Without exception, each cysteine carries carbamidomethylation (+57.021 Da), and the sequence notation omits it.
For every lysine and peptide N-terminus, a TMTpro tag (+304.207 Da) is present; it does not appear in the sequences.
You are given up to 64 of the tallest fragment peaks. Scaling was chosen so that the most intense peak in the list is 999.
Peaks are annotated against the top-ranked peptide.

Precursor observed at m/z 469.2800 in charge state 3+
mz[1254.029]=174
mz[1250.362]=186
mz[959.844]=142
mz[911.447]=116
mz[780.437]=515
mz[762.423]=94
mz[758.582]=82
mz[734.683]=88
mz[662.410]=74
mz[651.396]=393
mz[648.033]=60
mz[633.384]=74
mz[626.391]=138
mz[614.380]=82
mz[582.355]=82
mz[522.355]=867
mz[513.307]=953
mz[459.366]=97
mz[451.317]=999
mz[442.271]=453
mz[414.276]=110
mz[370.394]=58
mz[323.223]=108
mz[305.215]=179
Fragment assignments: 451.317 is y1 +K | 522.355 is y2 +A | 651.396 is y3 +E | 780.437 is y4 +E | 442.271 is b1 +H | 513.307 is b2 +A | 626.391 is b3 +I | 633.384 is y3-H2O | 762.423 is y4-H2O | 414.276 is a1 | 305.215 is cleaved tag
Sequence: HAIEEAK - 0.99
Modifications: only the fixed ones; Precursor error: -2.9 ppm; Intensity explained: 78%; Backbone bonds with an ion: 6 of 6; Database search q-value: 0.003; Protein match: Cyclin-L2 (CCNL2, Q96S94); Location: 303-309; Neutral mass: 1404.818 Da

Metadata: The sample was prepared from Homo sapiens. The sample: run type: fraction series; extract: whole proteome (no phospho-enrichment); tmt channels: vehicle (DMSO) or ALK inhibitor (AL1), monoculture or coculture with fibroblasts, 4 replicates each; fraction: 10. Protein digestion was performed with trypsin. Measured on Q Exactive.